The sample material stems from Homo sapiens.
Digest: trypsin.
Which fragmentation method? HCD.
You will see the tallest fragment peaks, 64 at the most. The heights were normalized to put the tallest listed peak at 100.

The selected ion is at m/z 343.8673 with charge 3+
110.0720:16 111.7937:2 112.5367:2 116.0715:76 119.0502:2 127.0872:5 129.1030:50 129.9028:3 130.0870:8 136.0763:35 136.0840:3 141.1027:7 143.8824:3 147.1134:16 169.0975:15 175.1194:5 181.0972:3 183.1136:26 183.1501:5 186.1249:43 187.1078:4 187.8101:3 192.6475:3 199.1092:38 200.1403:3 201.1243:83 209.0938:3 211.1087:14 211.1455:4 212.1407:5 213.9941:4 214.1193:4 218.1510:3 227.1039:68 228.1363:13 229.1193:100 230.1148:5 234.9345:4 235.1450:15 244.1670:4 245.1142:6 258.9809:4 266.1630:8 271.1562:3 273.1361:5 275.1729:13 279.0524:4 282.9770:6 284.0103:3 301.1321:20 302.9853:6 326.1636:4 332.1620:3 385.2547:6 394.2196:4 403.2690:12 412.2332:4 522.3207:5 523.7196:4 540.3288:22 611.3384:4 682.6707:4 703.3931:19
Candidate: LNVYHKGAK [secure]
Mods: none | Elemental formula: C47H76N14O12 | Monoisotopic mass: 1028.5767 Da | Intensity explained: 36% | Bonds covered: 7 of 8 | Protein match: NMDA receptor synaptonuclear signaling and neuronal migration factor (NSMF, Q6X4W1) | Organism: Homo sapiens | Observed mass: 1028.580 Da | Residues whose order the peaks leave open: L1-N2
Fragment matches:
110.0720 → imm H
129.1030 → y1-H2O
130.0870 → y1-NH3
136.0763 → imm Y
147.1134 → y1
200.1403 → a2
201.1243 → y2-NH3
211.1087 → b2-NH3
218.1510 → y2
228.1363 → b2
275.1729 → y3
394.2196 → internal HKGA
403.2690 → y4
540.3288 → y5
703.3931 → y6